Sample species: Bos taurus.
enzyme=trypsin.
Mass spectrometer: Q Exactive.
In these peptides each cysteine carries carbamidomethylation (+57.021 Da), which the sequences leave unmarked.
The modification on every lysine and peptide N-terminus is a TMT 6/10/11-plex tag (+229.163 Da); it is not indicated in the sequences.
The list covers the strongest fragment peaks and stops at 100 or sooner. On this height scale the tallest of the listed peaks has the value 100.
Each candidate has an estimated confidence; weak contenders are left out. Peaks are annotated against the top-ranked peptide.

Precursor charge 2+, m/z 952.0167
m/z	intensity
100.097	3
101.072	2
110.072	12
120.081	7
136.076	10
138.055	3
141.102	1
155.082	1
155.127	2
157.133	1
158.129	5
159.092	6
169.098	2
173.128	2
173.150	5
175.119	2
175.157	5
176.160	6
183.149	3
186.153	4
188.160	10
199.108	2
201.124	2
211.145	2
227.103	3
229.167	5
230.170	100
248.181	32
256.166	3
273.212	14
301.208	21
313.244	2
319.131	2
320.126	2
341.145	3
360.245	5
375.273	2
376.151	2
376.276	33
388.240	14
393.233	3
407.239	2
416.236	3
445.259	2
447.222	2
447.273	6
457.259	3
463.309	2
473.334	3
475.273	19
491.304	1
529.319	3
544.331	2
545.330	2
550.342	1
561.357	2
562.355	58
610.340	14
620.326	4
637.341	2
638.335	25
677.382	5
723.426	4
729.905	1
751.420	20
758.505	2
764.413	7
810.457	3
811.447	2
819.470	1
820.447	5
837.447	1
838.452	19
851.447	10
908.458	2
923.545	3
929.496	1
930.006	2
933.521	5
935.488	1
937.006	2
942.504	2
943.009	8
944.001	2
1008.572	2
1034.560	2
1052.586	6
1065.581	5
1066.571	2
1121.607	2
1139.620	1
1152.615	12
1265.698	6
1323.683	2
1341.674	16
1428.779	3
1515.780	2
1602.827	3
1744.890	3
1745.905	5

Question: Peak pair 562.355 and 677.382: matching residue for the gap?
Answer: The spacing comes out at 115.027. That corresponds to aspartate (D), residue mass 115.027.

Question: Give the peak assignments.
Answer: y1 at 376.276 | y2 at 562.355 | y3 at 677.382 | y4 at 764.413 | y5 at 851.447 | y7 at 1065.581 | y8 at 1152.615 | y9 at 1265.698 | y11 at 1515.780 | y12 at 1602.827 | b1 at 301.208 | b2 at 388.240 | b3 at 475.273 | b4 at 638.335 | b5 at 751.420 | b6 at 838.452 | b8 at 1052.586 | b9 at 1139.620 | b11 at 1341.674 | y2-NH3 at 545.330 | b3-H2O at 457.259 | b4-H2O at 620.326 | b6-H2O at 820.447 | b7-H2O at 933.521 | b9-H2O at 1121.607 | a1 at 273.212 | a2 at 360.245 | a3 at 447.273 | a4 at 610.340 | a5 at 723.426 | a6 at 810.457 | precursor-H2O^2 at 943.009 | int LS-CO at 173.128 | int LS at 201.124 | imm. Y at 136.076 | imm. W at 159.092 | tag ion at 230.170

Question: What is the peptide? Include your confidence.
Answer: ASSYLSLTSSDWK (confidence 99%)

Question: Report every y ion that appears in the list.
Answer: y1, y2, y3, y4, y5, y7, y8, y9, y11 and y12.

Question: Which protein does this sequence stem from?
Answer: Ig-like domain-containing protein (A5PK72), residues 198 to 210; the same sequence is also encoded elsewhere (other genes: 7).

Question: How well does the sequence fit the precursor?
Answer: Taking 952.0143 as the calculated m/z, the error equals +2.5 ppm.

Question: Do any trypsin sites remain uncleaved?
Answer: The peptide contains none.